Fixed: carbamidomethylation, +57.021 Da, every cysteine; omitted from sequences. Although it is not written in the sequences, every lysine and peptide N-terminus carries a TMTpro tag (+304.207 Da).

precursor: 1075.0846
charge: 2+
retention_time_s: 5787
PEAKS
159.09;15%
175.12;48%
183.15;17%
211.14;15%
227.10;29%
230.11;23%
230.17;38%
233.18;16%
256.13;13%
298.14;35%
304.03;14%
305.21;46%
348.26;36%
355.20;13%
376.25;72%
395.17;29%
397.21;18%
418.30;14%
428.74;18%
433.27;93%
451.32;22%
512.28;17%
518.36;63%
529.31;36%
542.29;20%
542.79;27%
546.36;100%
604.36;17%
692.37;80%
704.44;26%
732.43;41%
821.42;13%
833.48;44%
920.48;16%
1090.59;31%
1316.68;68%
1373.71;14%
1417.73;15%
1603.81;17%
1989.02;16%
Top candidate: AGLWTPEAVVEYPSAVR (0.99)
Modified residues: only the fixed ones
Chemical formula: C93[13C]7H154N22[15N]2O28
Calculated mass: 2148.1540 Da
Explained intensity: 77%
Cleavages seen: 11 of 16
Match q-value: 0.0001
Observed mass: 2148.155 Da
Explained peaks:
159.09 imm(W)
175.12 y1
227.10 int PE
256.13 int PSA
298.14 int PEA
305.21 tag ion
348.26 a1
355.20 int PSAV
376.25 b1
397.21 int PEAV
433.27 b2
512.28 y5-NH3
518.36 a3
529.31 y5
546.36 b3
692.37 y6
704.44 a4
732.43 b4
821.42 y7
833.48 b5
920.48 y8
1090.59 y10
1316.68 y12
1417.73 y13
1603.81 y14

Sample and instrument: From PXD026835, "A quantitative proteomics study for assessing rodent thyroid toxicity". Organism: Rattus norvegicus. Conditions of this sample: strain: Wistar (RjHan:WI), male; material: liver; fraction: 2. Proteins were proteolysed with trypsin. Acquired on Q Exactive HF with HCD.